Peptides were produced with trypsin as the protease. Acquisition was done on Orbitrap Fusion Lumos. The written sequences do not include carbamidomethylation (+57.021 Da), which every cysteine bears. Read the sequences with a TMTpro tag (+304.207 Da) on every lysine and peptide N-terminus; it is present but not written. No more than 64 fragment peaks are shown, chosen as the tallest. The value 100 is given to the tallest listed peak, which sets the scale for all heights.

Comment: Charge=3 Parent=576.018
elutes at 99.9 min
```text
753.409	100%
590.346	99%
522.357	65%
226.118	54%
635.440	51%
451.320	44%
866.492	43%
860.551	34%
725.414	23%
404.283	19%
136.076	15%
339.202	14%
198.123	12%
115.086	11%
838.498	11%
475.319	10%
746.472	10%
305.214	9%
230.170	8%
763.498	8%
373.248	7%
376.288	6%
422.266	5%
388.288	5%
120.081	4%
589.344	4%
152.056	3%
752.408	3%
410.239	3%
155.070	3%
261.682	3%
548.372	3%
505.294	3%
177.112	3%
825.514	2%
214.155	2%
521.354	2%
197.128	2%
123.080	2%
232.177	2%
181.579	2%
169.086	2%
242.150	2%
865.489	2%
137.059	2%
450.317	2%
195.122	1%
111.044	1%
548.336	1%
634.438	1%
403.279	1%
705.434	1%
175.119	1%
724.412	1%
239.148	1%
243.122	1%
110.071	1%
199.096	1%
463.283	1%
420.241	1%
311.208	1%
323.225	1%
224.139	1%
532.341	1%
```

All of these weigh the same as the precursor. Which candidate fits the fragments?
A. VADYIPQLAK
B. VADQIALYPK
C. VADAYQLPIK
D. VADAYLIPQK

VADYIPQLAK (A).

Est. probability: 99%
Identified fragments:
- immonium Y, 136.076
- internal-PQ-CO, 198.123
- internal-QL-CO, 214.155
- internal-PQ, 226.118
- internal-QL, 242.150
- y2²⁺, 261.682
- intact tag, 305.214
- internal-IPQ, 339.202
- a1, 376.288
- b1, 404.283
- internal-PQLA, 410.239
- y5-NH3²⁺, 422.266
- y1, 451.320
- b2, 475.319
- y2, 522.357
- b3, 590.346
- y3, 635.440
- a4, 725.414
- y4-NH3, 746.472
- b4, 753.409
- y4, 763.498
- a5, 838.498
- y5, 860.551
- b5, 866.492